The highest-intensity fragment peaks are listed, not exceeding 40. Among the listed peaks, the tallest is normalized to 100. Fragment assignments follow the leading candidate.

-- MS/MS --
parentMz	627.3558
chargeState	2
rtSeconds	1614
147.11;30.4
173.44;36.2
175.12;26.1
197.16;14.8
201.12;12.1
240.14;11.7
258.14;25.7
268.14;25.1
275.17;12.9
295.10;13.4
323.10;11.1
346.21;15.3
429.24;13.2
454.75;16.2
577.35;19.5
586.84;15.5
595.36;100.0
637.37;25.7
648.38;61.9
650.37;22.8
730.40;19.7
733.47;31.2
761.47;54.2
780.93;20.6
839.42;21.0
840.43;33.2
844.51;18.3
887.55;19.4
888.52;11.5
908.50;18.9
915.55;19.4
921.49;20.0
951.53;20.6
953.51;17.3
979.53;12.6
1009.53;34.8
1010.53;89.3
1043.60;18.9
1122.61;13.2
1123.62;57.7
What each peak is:
147.11: y1 +K
275.17: y2 +Q
346.21: y3 +A
268.14: b2 +[Gln->pyro-Glu]-QR
577.35: b5 +VPL
648.38: b6 +A
761.47: b7 +I
908.50: b8 +M[Oxidation]
454.75: b8++
979.53: b9 +A
258.14: y2-NH3
429.24: y4-CH4SO
844.51: b8-CH4SO
1043.60: b10-CH4SO
733.47: a7
595.36: prec-CH4SO++
First choice: [Gln->pyro-Glu]-QRVPLAIM[Oxidation]AQK
Probability: 0.99
Mods: cyclisation to pyroglutamate on the N-terminus and oxidation on M8 | Molecular formula: C55H96N16O15S | Matched intensity: 45% | Backbone bonds with an ion: 7 of 10 | Protein match: Aldehyde-alcohol dehydrogenase (adhE1, Q184F6) | Protein positions: 50-60 | Precursor neutral mass: 1252.697 Da | Residues the ladder does not order: Q1-R2, V3-L5

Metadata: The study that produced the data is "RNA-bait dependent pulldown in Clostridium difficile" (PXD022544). Taxon: Clostridioides difficile 630. Recorded for this sample: strain: 630; material: cell lysate; extract: RNA-bait pull-down eluate (streptavidin beads). Proteins were digested with trypsin. Acquisition details: instrument Orbitrap Fusion, fragmentation HCD.